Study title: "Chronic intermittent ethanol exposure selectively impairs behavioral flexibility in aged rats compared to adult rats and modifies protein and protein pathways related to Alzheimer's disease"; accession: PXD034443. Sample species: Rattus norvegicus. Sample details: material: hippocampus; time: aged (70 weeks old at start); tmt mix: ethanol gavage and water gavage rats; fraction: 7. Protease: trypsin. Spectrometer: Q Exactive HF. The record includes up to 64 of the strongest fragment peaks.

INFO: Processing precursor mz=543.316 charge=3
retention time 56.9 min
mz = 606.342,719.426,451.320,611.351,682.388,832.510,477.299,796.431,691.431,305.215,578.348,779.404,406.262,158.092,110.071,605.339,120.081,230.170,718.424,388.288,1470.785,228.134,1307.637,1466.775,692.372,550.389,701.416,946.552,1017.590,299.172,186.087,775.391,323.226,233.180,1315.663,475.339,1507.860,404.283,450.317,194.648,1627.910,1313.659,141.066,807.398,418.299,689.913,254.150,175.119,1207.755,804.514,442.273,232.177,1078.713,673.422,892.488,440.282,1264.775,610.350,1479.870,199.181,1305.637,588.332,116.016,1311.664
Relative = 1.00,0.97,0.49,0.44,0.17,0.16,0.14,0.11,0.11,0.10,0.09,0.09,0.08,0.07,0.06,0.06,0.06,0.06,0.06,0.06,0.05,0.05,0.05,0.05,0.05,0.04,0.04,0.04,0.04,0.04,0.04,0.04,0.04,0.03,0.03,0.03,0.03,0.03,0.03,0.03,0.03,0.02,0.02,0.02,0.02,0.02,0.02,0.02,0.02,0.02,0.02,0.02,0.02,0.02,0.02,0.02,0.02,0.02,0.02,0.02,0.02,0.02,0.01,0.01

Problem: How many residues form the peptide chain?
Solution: The peptide has 9 residues.

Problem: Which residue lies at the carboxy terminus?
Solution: It is lysine (K).

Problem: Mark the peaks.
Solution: 606.342: b3, 719.426: b4, 451.320: y1, 611.351: y2, 682.388: y3, 832.510: b5, 477.299: b2, 796.431: y4, 691.431: a4, 305.215: tag ion, 578.348: a3, 779.404: y4-NH3, 406.262: b1, 158.092: NA-CO internal, 228.134: LN internal, 701.416: b4-H2O, 946.552: b6, 1017.590: b7, 299.172: LNA internal, 186.087: NA internal, 804.514: a5, 892.488: y5-NH3, 588.332: b3-H2O

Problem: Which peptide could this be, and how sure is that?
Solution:
- (tmtpro)-TAELLNAC(cam)K(tmtpro) (99%)

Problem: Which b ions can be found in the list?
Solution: b1, b2, b3, b4, b5, b6 and b7.

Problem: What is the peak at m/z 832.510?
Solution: m/z 832.510 = b5; the first 5 residues (TAELL), charge 1+.